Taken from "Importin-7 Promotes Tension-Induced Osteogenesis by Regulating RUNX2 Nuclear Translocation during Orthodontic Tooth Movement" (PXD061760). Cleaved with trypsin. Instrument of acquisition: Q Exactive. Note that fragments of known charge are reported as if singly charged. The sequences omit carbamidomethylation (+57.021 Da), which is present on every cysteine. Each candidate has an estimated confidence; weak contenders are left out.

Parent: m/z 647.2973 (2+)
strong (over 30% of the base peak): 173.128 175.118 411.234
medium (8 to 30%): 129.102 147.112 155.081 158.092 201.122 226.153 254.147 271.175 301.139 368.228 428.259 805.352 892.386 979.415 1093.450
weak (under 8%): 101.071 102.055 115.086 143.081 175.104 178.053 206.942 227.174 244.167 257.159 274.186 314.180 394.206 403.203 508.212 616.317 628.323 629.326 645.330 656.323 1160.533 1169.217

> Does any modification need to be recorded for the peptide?
No modifications to list.

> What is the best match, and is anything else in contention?
SINSSCEINNR
Probability: 0.99
Not ruled out: nothing close

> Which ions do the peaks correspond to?
102.055  imm(E)
158.092  y1-NH3
173.128  a2
175.118  y1
201.122  b2
403.203  y3
645.330  y5
805.352  y6
892.386  y7
979.415  y8
1093.450  y9

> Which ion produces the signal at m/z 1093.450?
The ion observed at m/z 1093.450 is y9. It represents the last 9 residues (NSSCEINNR), charge 1+.

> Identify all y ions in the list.
y1, y3, y5, y6, y7, y8 and y9.

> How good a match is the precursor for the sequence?
The error is +1.6 ppm relative to the theoretical m/z of 647.2962.

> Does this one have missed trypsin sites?
There are none.